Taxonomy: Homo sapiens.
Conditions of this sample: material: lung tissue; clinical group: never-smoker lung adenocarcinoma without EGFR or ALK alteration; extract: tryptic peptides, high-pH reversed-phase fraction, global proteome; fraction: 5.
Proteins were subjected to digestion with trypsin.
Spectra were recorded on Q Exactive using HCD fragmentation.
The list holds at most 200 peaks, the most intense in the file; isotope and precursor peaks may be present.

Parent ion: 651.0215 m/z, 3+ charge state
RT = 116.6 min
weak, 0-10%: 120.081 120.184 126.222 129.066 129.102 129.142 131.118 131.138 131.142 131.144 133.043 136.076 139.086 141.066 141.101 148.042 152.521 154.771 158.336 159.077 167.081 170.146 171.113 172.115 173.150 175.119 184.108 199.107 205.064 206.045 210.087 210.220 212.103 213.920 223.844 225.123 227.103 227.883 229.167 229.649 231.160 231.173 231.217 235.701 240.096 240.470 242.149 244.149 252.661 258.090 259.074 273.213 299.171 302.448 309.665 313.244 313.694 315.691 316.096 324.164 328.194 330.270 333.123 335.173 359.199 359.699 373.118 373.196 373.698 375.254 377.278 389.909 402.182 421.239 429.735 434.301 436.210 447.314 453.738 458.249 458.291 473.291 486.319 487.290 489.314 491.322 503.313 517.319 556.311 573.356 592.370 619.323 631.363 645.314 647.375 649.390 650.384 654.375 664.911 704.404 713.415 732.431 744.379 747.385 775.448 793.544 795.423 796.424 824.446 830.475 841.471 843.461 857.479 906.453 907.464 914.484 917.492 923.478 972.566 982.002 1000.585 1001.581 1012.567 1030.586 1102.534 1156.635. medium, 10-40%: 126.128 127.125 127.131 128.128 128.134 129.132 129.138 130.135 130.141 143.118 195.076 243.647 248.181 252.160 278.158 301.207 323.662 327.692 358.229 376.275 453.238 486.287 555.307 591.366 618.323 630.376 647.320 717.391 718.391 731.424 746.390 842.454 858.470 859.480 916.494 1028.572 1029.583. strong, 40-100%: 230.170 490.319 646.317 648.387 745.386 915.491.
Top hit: [+229.1629]-AGQC[+57.0215]VIGLQM[+15.9949]GTNK[+229.1629] (0.99)
Modifications: a TMT 6/10/11-plex tag on the N-terminus, carbamidomethylation on C4, oxidation on M10 and a TMT 6/10/11-plex tag on K14; Elemental formula: C76[13C]8H145N21[15N]2O25S2; Monoisotopic mass: 1950.0432 Da; Precursor error: -0.3 ppm; Intensity explained: 77%; Bond coverage: 13 of 13; Protein: Calponin-2 (CNN2, Q99439); Position in protein: 161-174; Taxon: Homo sapiens; Order not fixed by the main ion series: none
Assignments: 126.13 reporter, 127.13 reporter, 127.13 reporter, 128.13 reporter, 128.13 reporter, 129.13 reporter, 129.14 reporter, 129.14 reporter, 130.14 reporter, 130.14 reporter, 131.14 reporter, 131.14 reporter, 131.14 reporter, 133.04 imm. C(cam), 141.07 internal GT-H2O, 143.12 internal IG-CO, 159.08 internal GT, 171.11 internal IG, 172.12 internal IG M+1, 205.06 internal M[+15.9949]G, 230.17 whole tag, 231.17 whole tag M+1, 242.15 internal LQ, 273.21 a1+, 299.17 internal GLQ, 301.21 b1+, 315.69 y4-H2O++, 333.12 internal QM[+15.9949]G, 358.23 b2+, 376.28 y1+, 377.28 y1+ M+1, 453.24 y6-H2O++, 453.74 y6-H2O++ M+1, 458.29 a3+, 473.29 y2-NH3+, 486.29 b3+, 487.29 b3+ M+1, 490.32 y2+, 491.32 y2+ M+1, 573.36 y3-H2O+, 591.37 y3+, 592.37 y3+ M+1, 618.32 a4+, 619.32 a4+ M+1, 630.38 y4-H2O+, 631.36 y4-NH3+, 646.32 b4+, 647.32 b4+ M+1, 648.39 y4+, 649.39 y4+ M+1, 717.39 a5+, 718.39 a5+ M+1, 731.42 y5-CH4SO+, 732.43 y5-CH4SO+ M+1, 745.39 b5+, 746.39 b5+ M+1, 795.42 y5+, 796.42 y5+ M+1, 830.48 a6+, 858.47 b6+, 859.48 y6-CH4SO+, 906.45 y6-NH3+, 907.46 y6-NH3+ M+1, 915.49 b7+, 916.49 b7+ M+1, 917.49 b7+ M+2, 923.48 y6+, 972.57 y7-CH4SO+, 1000.59 a8+, 1001.58 a8+ M+1, 1028.57 b8+, 1029.58 y8-CH4SO+, 1030.59 y8-CH4SO+ M+1, 1156.64 b9+